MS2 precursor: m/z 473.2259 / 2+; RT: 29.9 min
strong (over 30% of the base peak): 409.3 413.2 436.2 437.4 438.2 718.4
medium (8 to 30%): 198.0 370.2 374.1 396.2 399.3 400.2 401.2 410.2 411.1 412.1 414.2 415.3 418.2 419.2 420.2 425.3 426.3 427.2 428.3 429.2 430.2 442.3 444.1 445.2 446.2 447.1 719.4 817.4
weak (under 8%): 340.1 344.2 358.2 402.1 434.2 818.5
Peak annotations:
m/z 344.2: y(3)-NH3
m/z 409.3: y(6)^2
m/z 718.4: y(5)
m/z 719.4: y(5) 13C
m/z 817.4: y(6)
Proposed peptides:
#1 AGVY(ph)NLTK	0.30
#2 AGVYNLT(ph)K	0.05
The site of the modification is ambiguous.

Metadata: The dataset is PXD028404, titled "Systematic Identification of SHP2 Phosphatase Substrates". Source species: Homo sapiens. Sample details: strain: HEK293 SHP2 knockout; material: cells; genotype: SHP2 C459S/D425A substrate-trapping mutant; treatment: EGF; extract: global, PT66 phosphotyrosine antibody and PolyMAC enrichment. Protease used: trypsin. MS instrument: LTQ Orbitrap Velos | fragmentation: CID. The fragment scans are low resolution (about ±0.5 m/z).